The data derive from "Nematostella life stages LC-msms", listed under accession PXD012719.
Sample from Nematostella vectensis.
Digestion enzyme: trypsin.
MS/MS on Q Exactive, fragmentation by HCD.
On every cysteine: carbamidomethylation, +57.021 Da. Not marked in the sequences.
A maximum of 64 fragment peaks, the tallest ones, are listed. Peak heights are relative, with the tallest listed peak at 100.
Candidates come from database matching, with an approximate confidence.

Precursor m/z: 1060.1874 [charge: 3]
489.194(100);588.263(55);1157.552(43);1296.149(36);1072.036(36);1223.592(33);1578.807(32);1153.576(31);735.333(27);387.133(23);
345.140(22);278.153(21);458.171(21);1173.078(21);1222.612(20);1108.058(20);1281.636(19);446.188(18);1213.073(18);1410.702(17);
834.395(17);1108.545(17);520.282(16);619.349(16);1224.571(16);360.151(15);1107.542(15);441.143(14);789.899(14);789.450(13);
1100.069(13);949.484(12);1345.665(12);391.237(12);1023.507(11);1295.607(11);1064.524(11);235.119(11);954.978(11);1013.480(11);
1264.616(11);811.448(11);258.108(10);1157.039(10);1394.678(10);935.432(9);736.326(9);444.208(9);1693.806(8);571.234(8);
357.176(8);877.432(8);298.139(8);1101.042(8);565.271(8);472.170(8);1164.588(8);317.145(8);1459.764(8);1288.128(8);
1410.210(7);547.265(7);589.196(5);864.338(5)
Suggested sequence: (+43.01)-TSQEVFVMAPHSKDPSIQGFCGIVEIMK
How sure: 0.85
Mods: carbamylation on the N-terminus | Molecular formula: C139H220N36O43S3 | Calculated monoisotopic mass: 3177.5297 Da | Matched intensity: 66% | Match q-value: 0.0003 | Source protein: Vitellogenin (NEMVEDRAFT_v1g205229, A7S177) | Organism: Nematostella vectensis | Observed mass: 3177.540 Da | Stretches of unproven order: T1-Q3, S12-K13, P15-I17, G19-F20, G22-I23, M27-K28
Ion assignments: {"489.19": "b(4)", "588.26": "b(5)", "1296.15": "y(23)++", "1072.04": "y(19)++", "1578.81": "y(14)", "1153.58": "y(10)", "735.33": "b(6)", "345.14": "int SQE", "278.15": "y(2)", "1173.08": "y(21)++", "1222.61": "y(22)++", "1281.64": "y(11)", "1410.70": "y(25)++ isotope", "834.40": "b(7)", "520.28": "y(4)", "619.35": "y(5)", "360.15": "b(3)", "1107.54": "y(20)++", "789.90": "y(14)++", "789.45": "y(7)", "949.48": "y(8)", "1345.67": "y(24)++", "391.24": "y(3)", "1023.51": "y(18)++", "235.12": "int PH", "954.98": "y(17)++", "1013.48": "b(18)++", "1264.62": "y(11)-NH3", "258.11": "int QE", "1394.68": "b(25)++", "444.21": "int SQEV", "1693.81": "y(15)", "571.23": "b(5)-NH3", "357.18": "int QEV", "565.27": "int PHSKD", "472.17": "b(4)-NH3", "1410.21": "y(25)++"}